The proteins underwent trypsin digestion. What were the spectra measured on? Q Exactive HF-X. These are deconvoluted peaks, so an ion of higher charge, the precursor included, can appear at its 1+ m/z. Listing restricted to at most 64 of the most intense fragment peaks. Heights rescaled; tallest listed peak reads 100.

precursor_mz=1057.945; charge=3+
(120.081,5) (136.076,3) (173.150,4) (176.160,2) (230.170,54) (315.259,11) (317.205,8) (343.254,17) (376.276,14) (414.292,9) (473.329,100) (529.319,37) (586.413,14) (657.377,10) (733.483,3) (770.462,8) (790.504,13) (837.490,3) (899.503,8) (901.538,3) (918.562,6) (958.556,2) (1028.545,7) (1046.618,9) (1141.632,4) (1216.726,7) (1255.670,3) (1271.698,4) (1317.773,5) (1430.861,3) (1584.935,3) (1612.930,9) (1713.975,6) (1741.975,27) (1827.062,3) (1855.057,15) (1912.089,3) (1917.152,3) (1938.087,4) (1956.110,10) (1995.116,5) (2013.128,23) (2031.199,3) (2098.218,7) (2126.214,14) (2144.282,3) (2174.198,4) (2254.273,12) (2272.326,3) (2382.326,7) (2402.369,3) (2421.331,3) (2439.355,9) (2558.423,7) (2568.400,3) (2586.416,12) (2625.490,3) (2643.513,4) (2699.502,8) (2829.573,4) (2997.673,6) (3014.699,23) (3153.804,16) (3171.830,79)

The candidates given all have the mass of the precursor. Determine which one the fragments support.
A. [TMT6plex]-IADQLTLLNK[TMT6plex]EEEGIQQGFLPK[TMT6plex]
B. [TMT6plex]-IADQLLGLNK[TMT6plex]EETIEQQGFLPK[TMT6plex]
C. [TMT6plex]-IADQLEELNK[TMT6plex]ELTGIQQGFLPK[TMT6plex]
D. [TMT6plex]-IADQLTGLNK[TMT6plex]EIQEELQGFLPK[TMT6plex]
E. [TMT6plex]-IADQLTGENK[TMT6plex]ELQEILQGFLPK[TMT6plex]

Option C. b and y ions with a match: 25 for A, 21 for B, 36 for C, 19 for D and 19 for E.

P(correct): 0.99
Peak annotations: 376.276 [y1]; 473.329 [y2]; 586.413 [y3]; 733.483 [y4]; 790.504 [y5]; 918.562 [y6]; 1046.618 [y7]; 1216.726 [y9]; 1317.773 [y10]; 1430.861 [y11]; 1917.152 [y13]; 2031.199 [y14]; 2144.282 [y15]; 2402.369 [y17]; 2643.513 [y19]; 2829.573 [y21]; 343.254 [b1]; 414.292 [b2]; 529.319 [b3]; 657.377 [b4]; 770.462 [b5]; 899.503 [b6]; 1028.545 [b7]; 1141.632 [b8]; 1255.670 [b9]; 1612.930 [b10]; 1741.975 [b11]; 1855.057 [b12]; 1956.110 [b13]; 2013.128 [b14]; 2126.214 [b15]; 2254.273 [b16]; 2382.326 [b17]; 2439.355 [b18]; 2586.416 [b19]; 2699.502 [b20]; 901.538 [y6-17]; 2625.490 [y19-18]; 1938.087 [b13-18]; 1995.116 [b14-18]; 2421.331 [b18-18]; 2568.400 [b19-18]; 315.259 [a1]; 1584.935 [a10]; 1713.975 [a11]; 1827.062 [a12]; 2098.218 [a15]; 2558.423 [a19]; 3171.830 [p]; 120.081 [Imm-F]; 230.170 [intact tag]